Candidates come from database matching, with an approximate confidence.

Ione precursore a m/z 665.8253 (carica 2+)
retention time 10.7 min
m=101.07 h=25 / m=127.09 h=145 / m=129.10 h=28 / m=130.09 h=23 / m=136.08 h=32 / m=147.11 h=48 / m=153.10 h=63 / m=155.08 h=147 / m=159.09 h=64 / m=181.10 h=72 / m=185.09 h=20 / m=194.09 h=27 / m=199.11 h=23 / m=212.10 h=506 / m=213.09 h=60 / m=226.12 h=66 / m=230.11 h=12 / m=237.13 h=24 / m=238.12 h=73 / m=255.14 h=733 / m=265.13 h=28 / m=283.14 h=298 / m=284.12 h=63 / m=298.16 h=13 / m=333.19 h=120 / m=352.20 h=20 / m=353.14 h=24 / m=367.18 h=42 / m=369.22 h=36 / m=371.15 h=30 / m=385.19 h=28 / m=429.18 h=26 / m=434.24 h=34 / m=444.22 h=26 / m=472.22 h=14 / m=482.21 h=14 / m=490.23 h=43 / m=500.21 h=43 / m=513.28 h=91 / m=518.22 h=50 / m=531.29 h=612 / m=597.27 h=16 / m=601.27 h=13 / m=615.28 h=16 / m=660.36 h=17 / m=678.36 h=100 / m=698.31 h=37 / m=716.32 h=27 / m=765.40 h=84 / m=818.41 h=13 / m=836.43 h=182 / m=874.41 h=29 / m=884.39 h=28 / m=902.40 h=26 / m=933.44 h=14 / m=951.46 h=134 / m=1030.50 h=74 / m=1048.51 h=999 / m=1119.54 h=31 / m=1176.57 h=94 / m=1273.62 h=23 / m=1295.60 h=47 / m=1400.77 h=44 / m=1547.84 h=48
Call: GPGAPDASFPTWK
Assignment confidence: very high
Mods: none
Calculated mass: 1329.6354 Da
Mass error: +0.5 ppm
Cleavages seen: 12 of 12
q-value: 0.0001
Fragment annotation:
127.09: a2
129.10: y1-H2O
130.09: y1-NH3
147.11: y1
155.08: b2
159.09: W immonium
181.10: int PT-H2O
185.09: int PD-CO
194.09: b3-H2O
199.11: int PT
212.10: b3
213.09: int PD
226.12: int PGA
255.14: a4
265.13: b4-H2O
283.14: b4
333.19: y2
367.18: int PTW-H2O
371.15: int PDAS
385.19: int PTW
434.24: y3
513.28: y4-H2O
518.22: int PDASF
531.29: y4
615.28: int PDASFP
660.36: y5-H2O
678.36: y5
765.40: y6
836.43: y7
933.44: y8-H2O
951.46: y8
1030.50: y9-H2O
1048.51: y9
1119.54: y10
1176.57: y11
1273.62: y12

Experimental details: The protease used was trypsin. Instrument: Orbitrap Fusion Lumos.